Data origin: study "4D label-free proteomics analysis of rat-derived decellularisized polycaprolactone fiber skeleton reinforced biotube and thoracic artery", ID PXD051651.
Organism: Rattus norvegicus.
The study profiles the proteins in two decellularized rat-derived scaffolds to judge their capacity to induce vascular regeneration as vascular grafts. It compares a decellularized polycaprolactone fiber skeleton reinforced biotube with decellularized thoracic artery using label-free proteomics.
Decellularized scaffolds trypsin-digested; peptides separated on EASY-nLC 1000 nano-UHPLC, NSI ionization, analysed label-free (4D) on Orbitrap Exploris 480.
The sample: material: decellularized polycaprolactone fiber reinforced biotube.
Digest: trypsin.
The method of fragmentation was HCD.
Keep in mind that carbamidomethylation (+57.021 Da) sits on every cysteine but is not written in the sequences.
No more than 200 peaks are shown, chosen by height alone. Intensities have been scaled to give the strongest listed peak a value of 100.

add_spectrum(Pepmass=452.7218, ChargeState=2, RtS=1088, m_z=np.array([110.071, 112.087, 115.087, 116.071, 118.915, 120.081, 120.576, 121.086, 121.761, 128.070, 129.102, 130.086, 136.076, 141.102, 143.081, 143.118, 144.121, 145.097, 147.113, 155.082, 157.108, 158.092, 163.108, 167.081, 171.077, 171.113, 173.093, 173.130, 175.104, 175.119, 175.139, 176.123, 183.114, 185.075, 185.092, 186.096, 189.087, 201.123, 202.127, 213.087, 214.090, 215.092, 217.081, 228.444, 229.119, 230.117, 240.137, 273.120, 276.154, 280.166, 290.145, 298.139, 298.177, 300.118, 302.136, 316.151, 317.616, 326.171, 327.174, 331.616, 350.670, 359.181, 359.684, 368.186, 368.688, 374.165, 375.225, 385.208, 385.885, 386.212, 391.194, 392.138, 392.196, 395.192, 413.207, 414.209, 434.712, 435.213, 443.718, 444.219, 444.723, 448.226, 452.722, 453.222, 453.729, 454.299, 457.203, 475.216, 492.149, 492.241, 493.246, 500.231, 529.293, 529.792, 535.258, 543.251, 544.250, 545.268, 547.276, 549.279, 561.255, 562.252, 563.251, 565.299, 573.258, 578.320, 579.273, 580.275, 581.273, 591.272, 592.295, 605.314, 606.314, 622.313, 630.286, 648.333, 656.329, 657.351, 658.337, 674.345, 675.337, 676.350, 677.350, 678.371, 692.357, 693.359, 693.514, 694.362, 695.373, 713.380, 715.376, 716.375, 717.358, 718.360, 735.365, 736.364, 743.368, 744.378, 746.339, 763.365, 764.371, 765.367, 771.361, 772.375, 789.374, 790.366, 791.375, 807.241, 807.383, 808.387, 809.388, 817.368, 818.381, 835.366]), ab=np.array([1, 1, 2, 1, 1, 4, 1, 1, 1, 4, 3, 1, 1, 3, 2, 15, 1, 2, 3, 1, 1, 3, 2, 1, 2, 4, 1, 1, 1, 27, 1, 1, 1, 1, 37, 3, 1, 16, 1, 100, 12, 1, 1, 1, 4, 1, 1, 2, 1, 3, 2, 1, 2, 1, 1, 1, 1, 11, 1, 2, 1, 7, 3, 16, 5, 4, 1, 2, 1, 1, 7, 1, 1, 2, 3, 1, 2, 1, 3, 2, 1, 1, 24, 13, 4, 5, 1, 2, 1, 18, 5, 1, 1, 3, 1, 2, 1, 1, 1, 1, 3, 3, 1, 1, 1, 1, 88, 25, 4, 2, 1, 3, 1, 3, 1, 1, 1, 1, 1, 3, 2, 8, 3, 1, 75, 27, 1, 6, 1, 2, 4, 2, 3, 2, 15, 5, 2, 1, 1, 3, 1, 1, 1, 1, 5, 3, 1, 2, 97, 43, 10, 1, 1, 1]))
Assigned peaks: 213.087: b2+, 807.383: y7+, 579.273: y5+, 692.357: y6+, 808.387: y7+ 13C, 185.092: a2+, 693.359: y6+ 13C, 175.119: y1+, 580.275: y5+ 13C, 452.722: precursor++, 492.241: y4+, 201.123: IS internal, 453.222: precursor++ 13C, 214.090: b2+ 13C, 326.171: b3+, 809.388: y7+ 13C2, 391.194: y3+, 694.362: y6+ 13C2, 493.246: y4+ 13C, 789.374: y7-H2O+, 229.119: DI internal, 581.273: y5+ 13C2, 374.165: y3-NH3+, 186.096: a2+ 13C, 674.345: y6-H2O+, 443.718: precursor-H2O++, 413.207: b4+, 158.092: y1-NH3+, 273.120: y2-NH3+, 675.337: y6-NH3+, 290.145: y2+, 298.177: a3+, 171.077: ST-H2O internal, 395.192: b4-H2O+, 385.208: a4+, 475.216: y4-NH3+, 444.219: precursor-H2O++ 13C, 112.087: imm. R-NH3, 176.123: y1+ 13C, 392.196: y3+ 13C, 183.114: IS-H2O internal, 316.151: DIS internal, 202.127: IS internal 13C, 327.174: b3+ 13C, 173.130: IS-CO internal, 444.723: precursor-H2O++ 13C2, 189.087: ST internal, 215.092: b2+ 13C2, 414.209: b4+ 13C, 298.139: DIS-H2O internal, 217.081: TD internal, 157.108: y1-H2O+
Assignment: PDISTTDR
Estimated probability: 99%
Close rivals: none close
Modifications: none; Precursor error: -0.8 ppm; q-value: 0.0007; Taxon: Rattus norvegicus; Neutral mass: 903.429 Da; Cleavage: one end was not made by the enzyme; Residues the ladder does not order: none